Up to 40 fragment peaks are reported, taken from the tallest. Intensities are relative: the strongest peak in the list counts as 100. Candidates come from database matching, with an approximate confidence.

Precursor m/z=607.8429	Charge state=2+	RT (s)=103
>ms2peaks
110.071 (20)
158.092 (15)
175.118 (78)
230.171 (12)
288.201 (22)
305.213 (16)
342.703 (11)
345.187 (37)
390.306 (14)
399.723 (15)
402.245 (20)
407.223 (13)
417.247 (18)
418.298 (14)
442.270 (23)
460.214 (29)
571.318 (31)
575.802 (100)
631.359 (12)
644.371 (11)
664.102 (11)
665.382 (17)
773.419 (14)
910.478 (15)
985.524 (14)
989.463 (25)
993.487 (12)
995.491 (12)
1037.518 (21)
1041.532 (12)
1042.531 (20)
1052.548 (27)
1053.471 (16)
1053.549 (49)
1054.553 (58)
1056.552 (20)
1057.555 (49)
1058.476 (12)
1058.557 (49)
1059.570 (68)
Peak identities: 175.118 [y1+ +R]; 288.201 [y2+ +L]; 402.245 [y3+ +N]; 644.371 [y5+ +IE]; 773.419 [y6+ +E]; 442.270 [b1+ +[TMTpro]-H]; 571.318 [b2+ +E]; 407.223 [b4++ +IE]; 158.092 [y1-NH3+]; 110.071 [Imm-H]; 305.213 [whole tag]
First choice: [TMTpro]-HEIENLR
How sure: 50%
Also possible: [TMTpro]-HELENLR (prob. 50%)
These differ only by I and L, which have the same mass.

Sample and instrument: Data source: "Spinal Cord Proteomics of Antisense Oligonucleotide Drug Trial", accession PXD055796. The sample derives from Homo sapiens. Experimental condition: run type: fraction series; material: spinal cord tissue; extract: high-pH reversed-phase peptide fraction; fraction: 49. The digest was prepared with trypsin. Fragmentation was carried out by HCD, with Orbitrap Astral as the instrument.